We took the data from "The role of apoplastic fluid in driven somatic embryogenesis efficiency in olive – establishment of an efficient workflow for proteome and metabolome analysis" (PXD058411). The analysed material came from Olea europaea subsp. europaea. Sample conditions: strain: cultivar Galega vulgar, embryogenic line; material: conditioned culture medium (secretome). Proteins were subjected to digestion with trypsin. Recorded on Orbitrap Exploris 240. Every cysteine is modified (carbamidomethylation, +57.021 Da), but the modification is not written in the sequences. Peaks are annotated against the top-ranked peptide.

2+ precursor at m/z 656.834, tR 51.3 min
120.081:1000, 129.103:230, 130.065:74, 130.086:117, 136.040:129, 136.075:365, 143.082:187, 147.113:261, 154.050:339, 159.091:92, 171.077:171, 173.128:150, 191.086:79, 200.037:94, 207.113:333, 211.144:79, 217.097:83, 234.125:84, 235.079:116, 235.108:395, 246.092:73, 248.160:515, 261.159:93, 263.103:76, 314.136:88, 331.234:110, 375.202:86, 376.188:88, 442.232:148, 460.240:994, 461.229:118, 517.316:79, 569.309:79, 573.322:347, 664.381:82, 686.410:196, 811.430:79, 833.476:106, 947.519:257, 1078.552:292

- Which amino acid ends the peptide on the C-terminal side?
  The residue is lysine (K).

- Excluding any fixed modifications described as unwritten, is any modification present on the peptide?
  No, nothing to report.

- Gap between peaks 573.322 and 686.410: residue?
  Spacing 113.088 -> leucine or isoleucine (L/I), residue mass 113.084.

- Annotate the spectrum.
  120.081 [immonium F], 129.103 [y1-H2O], 130.086 [y1-NH3], 147.113 [y1], 207.113 [a2], 211.144 [internal LP], 217.097 [b2-H2O], 235.108 [b2], 246.092 [internal MN], 248.160 [y2], 261.159 [internal FL], 314.136 [internal PDT], 375.202 [internal NFL], 442.232 [y4-H2O], 460.240 [y4], 573.322 [y5], 686.410 [y6], 833.476 [y7], 947.519 [y8], 1078.552 [y9]

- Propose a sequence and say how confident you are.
  * FSMNFLLPDTK: 99%

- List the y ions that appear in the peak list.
  y1, y2, y4, y5, y6, y7, y8 and y9.

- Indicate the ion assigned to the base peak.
  Identity of m/z 120.081: immonium F - the immonium ion of phenylalanine.

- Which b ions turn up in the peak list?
  b2.